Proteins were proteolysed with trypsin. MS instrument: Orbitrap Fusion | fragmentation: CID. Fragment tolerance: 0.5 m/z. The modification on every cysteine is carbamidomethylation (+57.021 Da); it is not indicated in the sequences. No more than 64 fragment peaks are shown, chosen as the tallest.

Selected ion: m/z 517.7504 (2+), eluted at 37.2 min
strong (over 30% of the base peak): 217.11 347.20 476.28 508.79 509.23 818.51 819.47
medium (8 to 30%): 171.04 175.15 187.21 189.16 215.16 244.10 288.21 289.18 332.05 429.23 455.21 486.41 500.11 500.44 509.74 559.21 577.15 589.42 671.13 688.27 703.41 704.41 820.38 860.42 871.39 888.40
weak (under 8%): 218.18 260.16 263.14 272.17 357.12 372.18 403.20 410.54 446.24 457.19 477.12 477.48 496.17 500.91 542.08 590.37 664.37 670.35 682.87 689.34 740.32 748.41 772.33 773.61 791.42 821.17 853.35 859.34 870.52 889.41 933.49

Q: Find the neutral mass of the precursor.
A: Mass (neutral) 1033.486 Da, computed as (m/z − 1.00728) × 2.

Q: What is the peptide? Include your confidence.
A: TDDNIESIK (prob. 0.99)

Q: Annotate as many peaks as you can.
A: a2 = 189.16, b2 = 217.11, y2 = 260.16, b3 = 332.05, y3 = 347.20, b4-17 = 429.23, b4 = 446.24, y4 = 476.28, y4 13C = 477.12, precursor-18(2+) = 508.79, b5 = 559.21, y5 = 589.42, y5 13C = 590.37, b6-18 = 670.35, b6 = 688.27, b6 13C = 689.34, y6 = 703.41, y7 = 818.51, y7 13C = 819.47, a8 = 860.42, b8-18 = 870.52, b8-17 = 871.39, b8 = 888.40, b8 13C = 889.41, y8 = 933.49

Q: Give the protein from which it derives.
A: UMP-CMP kinase (AB1Y20_009247, A0AB34K0W9), residues 191 to 199.